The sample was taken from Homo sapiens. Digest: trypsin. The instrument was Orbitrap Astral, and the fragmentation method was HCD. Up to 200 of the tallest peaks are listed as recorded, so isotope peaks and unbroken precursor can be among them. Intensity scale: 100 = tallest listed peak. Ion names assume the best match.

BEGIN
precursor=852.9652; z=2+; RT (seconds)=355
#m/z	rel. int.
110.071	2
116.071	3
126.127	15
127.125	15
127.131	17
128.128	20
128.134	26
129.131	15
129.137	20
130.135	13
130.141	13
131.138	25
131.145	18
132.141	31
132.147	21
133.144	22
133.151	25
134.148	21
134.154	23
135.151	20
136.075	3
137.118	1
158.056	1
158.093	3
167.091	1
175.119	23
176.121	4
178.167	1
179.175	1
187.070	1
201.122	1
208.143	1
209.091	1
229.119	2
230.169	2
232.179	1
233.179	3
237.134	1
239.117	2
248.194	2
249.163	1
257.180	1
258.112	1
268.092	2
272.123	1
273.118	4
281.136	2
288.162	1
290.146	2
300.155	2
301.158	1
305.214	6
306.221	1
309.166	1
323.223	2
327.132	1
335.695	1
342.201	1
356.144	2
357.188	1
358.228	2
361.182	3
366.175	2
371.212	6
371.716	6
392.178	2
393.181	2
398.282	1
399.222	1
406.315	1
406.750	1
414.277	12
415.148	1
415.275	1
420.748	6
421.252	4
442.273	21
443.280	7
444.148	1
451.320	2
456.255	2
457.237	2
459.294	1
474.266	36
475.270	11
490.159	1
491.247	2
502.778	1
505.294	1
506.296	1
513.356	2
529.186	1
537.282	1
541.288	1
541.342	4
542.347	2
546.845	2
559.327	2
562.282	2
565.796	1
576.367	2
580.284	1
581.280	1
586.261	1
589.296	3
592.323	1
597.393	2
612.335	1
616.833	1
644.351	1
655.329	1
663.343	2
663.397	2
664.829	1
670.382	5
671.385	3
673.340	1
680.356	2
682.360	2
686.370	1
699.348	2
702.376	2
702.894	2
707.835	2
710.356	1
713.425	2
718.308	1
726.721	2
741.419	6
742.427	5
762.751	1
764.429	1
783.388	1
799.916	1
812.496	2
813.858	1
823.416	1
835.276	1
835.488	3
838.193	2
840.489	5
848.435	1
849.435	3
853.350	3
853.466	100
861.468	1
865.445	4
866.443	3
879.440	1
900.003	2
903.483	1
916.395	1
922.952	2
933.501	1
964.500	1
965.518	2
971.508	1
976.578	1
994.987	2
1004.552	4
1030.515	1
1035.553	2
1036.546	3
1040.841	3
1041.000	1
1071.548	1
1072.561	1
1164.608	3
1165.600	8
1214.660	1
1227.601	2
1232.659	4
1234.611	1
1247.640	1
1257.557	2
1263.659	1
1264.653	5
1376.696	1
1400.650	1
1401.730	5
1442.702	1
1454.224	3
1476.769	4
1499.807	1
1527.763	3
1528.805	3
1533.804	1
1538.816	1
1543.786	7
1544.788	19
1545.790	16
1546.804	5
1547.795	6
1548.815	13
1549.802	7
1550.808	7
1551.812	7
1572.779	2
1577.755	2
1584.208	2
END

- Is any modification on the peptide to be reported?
  Reportable modification: yes; a TMTpro tag on the N-terminus.

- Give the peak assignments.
  175.119,y1
290.146,y2
361.182,y3
474.266,y4
589.296,y5
702.376,y6
865.445,y7
964.500,y8
1035.553,y9
1263.659,y11
442.273,b1
541.342,b2
670.382,b3
741.419,b4
840.489,b5
158.093,y1-NH3
273.118,y2-NH3
456.255,y4-H2O
457.237,y4-NH3
414.277,a1
713.425,a4
812.496,a5
187.070,internal AD
201.122,internal VE-CO
229.119,internal VE
300.155,internal VEA
342.201,internal IDI
392.178,internal YID
399.222,internal VEAV
491.247,internal VYID
110.071,H immonium
136.075,Y immonium
305.214,whole tag
126.127,reporter
127.125,reporter
127.131,reporter
128.128,reporter
128.134,reporter
129.131,reporter
129.137,reporter
130.135,reporter
130.141,reporter
131.138,reporter
131.145,reporter
132.141,reporter
132.147,reporter
133.144,reporter
133.151,reporter
134.148,reporter
134.154,reporter
135.151,reporter
176.121,y1 isotope
306.221,whole tag isotope
443.280,b1 isotope
475.270,y4 isotope
542.347,b2 isotope
671.385,b3 isotope
742.427,b4 isotope
866.443,y7 isotope

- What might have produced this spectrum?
  [TMTpro]-HVEAVYIDIADR
P(correct): 99%
Alternatives: none found

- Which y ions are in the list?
  y1, y2, y3, y4, y5, y6, y7, y8, y9 and y11.